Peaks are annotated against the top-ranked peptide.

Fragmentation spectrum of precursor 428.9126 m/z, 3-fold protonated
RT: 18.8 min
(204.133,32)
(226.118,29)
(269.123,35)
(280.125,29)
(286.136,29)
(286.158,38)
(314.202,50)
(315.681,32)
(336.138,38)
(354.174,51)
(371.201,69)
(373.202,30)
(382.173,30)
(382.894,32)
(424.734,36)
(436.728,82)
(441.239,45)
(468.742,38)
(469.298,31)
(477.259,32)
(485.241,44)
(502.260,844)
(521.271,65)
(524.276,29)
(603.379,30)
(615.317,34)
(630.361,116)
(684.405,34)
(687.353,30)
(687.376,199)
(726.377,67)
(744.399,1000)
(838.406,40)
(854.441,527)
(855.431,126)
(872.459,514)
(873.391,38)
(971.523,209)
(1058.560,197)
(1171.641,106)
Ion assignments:
| m/z | ion |
|---|---|
| 502.26 | y4 |
| 630.36 | y5 |
| 315.68 | y5^2 |
| 687.38 | y6 |
| 744.40 | y7 |
| 872.46 | y8 |
| 436.73 | y8^2 |
| 971.52 | y9 |
| 1058.56 | y10 |
| 1171.64 | y11 |
| 314.20 | b3 |
| 485.24 | y4-NH3 |
| 726.38 | y7-H2O |
| 854.44 | y8-H2O |
| 855.43 | y8-NH3 |
| 477.26 | y9-H2O^2 |
| 521.27 | y10-NH3^2 |
| 371.20 | QGGK internal |
ID: IISVQGGKPTER
P(correct): 99%
Modifications: none
Monoisotopic mass: 1283.7197 Da
Explained intensity: 85%
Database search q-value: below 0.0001
From protein: Cytidine deaminase (CCNA_03107, A0A0H3CBF2)
Neutral mass: 1283.716 Da
Termini: one end was not made by the enzyme
Residues the ladder does not order: P9-R12

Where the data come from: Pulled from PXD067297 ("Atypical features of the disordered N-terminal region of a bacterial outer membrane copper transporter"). This one is from Caulobacter vibrioides NA1000. Sample conditions: strain: NA1000; medium: PYE. Protein digestion was performed with trypsin. The peptides were measured on timsTOF Pro.